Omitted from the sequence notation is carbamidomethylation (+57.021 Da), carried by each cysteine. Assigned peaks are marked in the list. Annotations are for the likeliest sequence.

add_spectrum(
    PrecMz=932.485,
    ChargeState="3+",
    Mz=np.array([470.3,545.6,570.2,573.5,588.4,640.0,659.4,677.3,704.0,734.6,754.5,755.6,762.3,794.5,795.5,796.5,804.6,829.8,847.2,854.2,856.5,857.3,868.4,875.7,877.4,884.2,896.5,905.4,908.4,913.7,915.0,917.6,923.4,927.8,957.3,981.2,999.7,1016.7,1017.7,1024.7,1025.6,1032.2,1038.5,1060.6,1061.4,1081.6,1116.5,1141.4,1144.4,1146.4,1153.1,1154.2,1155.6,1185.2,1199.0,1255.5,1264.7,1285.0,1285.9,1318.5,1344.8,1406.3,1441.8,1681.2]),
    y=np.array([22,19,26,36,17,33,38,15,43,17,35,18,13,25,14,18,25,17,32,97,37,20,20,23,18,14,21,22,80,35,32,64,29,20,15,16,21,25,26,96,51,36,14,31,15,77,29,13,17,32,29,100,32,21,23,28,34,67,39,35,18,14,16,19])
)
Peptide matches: not identified
Observed mass: 2794.433 Da

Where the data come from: The sample was obtained from Homo sapiens. Recorded for this sample: strain: BT474; material: isolated integrin-associated adhesion complexes. Data acquired on LTQ FT. Expect fragment mass errors of up to 0.5 m/z.